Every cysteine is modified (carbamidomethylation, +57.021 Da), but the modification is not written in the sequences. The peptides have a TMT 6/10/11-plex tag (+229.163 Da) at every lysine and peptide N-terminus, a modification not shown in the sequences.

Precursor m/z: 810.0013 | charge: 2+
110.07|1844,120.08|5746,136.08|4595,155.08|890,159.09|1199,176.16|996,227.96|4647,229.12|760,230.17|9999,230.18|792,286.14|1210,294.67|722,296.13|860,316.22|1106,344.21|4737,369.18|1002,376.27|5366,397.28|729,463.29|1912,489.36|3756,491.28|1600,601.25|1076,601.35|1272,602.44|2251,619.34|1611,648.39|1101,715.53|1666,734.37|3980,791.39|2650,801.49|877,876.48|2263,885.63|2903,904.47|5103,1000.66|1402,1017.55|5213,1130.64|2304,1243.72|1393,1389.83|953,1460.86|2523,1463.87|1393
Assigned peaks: y1 +K at 376.27, y2 +L at 489.36, y3 +L at 602.44, y4 +L at 715.53, y6 +GL at 885.63, y7 +D at 1000.66, b1 +N at 344.21, b2 +F at 491.28, b3 +Q at 619.34, b4 +D at 734.37, b5 +G at 791.39, b6 +L at 904.47, b7 +L at 1017.55, b8 +L at 1130.64, b9 +L at 1243.72, a1 at 316.22, a2 at 463.29, a6 at 876.48, precursor-NH3^2 at 801.49, internal DGL at 286.14, internal GLLL at 397.28, Imm-F at 120.08, whole tag at 230.17
Rank 1: NFQDGLLLLK
Probability: 99%
Could also be: none close
Mods: only the fixed ones
Precursor error: +1.3 ppm
Bonds covered: 9 of 9
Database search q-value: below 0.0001
From protein: Nucleolar protein 6 (Mat89Ba, Q8IH00)
Organism: Drosophila melanogaster
Order not shown by the fragments: none

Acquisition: The sample was obtained from Drosophila melanogaster. Conditions of this sample: material: embryos; time: 18-24 h after egg laying; extract: anti-HA immunoprecipitation; mixed conditions: BRWD3-HA IP and Oregon-R control IP, 3 replicates each. Digestion of the proteins employed trypsin. The measurements used Orbitrap Fusion as the mass spectrometer and HCD for fragmentation.